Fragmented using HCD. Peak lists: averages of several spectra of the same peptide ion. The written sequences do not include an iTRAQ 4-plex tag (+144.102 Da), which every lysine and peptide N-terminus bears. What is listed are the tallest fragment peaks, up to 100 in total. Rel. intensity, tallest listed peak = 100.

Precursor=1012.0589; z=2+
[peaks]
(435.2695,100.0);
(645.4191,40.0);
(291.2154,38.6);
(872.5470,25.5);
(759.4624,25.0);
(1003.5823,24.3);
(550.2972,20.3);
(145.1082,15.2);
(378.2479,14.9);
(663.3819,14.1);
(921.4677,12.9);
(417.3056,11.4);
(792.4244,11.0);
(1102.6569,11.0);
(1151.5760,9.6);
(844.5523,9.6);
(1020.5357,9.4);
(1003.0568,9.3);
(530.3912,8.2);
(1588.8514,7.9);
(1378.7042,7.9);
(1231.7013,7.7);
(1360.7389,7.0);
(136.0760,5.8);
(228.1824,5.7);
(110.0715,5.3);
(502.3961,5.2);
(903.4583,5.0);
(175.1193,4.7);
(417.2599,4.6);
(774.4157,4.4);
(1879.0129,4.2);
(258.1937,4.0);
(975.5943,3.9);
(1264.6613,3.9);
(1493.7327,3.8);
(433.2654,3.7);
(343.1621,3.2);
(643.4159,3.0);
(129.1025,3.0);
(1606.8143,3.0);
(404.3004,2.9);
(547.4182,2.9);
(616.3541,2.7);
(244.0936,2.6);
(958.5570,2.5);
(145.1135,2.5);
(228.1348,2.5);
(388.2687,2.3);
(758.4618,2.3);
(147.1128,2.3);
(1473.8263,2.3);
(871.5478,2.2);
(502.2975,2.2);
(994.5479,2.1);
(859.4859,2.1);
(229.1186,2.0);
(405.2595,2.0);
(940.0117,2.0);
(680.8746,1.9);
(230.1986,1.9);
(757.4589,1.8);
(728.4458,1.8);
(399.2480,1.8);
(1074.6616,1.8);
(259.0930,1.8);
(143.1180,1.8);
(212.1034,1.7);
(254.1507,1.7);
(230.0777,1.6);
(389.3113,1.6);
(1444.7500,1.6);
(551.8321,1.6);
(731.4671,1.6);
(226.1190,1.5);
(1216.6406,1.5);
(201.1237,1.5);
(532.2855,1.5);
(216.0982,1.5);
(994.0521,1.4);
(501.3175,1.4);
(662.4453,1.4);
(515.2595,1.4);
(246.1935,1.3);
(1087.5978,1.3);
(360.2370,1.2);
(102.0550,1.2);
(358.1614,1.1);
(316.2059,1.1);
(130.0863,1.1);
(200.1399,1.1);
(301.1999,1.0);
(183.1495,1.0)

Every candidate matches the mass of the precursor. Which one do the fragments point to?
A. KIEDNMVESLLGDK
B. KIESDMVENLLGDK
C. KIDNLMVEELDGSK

The answer is C, KIDNLMVEELDGSK. Matched b and y ions: 5 for A, 5 for B and 27 for C.

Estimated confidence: secure
Interpreted peaks: imm E 102.06, whole tag 145.11, int NL-CO 200.14, int ID-CO 201.12, int NL 228.13, int ID 229.12, int DN 230.08, int EE 259.09, y1 291.22, int IDN 343.16, int VEE 358.16, y2-H2O 360.24, y2 378.25, a1 389.31, y3-H2O 417.26, b1 417.31, y3 435.27, a2 502.40, b2 530.39, y4-H2O 532.29, y4 550.30, b7++ 551.83, b8++ 616.35, b3 645.42, y5 663.38, b9++ 680.87, a4 731.47, b4 759.46, y6-H2O 774.42, y6 792.42, a5 844.55, b5 872.55, y7-H2O 903.46, y7 921.47, a6 975.59, precursor-H2O++ 1003.06, b6 1003.58, y8 1020.54, a7 1074.66, b7 1102.66, y9 1151.58, b8 1231.70, y10 1264.66, b9 1360.74, y11 1378.70, b10 1473.83, y12 1493.73, b11 1588.85, y13 1606.81